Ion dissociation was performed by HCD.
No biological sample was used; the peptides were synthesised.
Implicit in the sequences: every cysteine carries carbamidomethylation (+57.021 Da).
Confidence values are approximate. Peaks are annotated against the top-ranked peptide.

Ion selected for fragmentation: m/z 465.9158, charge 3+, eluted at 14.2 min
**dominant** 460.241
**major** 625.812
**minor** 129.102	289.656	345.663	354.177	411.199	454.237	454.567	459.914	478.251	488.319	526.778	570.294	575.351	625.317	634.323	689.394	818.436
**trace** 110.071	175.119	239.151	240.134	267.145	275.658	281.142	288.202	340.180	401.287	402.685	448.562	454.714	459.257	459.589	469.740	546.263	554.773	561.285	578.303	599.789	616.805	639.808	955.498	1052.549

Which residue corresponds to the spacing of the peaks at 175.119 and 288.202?
Difference 113.083, in line with leucine or isoleucine (L/I) (residue mass 113.084).

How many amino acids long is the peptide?
A total of 12 residues.

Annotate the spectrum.
175.119	y_1 +R
288.202	y_2 +I
401.287	y_3 +L
488.319	y_4 +S
575.351	y_5 +S
689.394	y_6 +N
818.436	y_7 +E
955.498	y_8 +H
478.251	y_8(2+)
1052.549	y_9 +P
526.778	y_9(2+)
570.294	y_10(2+) +S
634.323	y_11(2+) +Q
578.303	b_5
289.656	b_5(2+)
354.177	b_6(2+) +E
411.199	b_7(2+) +N
454.714	b_8(2+) +S
554.773	b_10(2+) +SL
469.740	y_8-NH3(2+)
625.317	y_11-H2O(2+)
625.812	y_11-NH3(2+)
239.151	b_2-H2O
240.134	b_2-NH3
281.142	b_5-NH3(2+)
345.663	b_6-NH3(2+)
402.685	b_7-NH3(2+)
546.263	b_10-NH3(2+)
459.914	precursor-H2O(3+)
460.241	precursor-NH3(3+)
110.071	Imm-H

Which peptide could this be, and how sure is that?
KQSPHENSSLIR (very strong, 99%)

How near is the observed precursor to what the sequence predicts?
Referenced to the computed m/z of 465.9162, the error is -0.8 ppm.

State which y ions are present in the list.
y1, y2, y3, y4, y5, y6, y7, y8, y9, y10 and y11.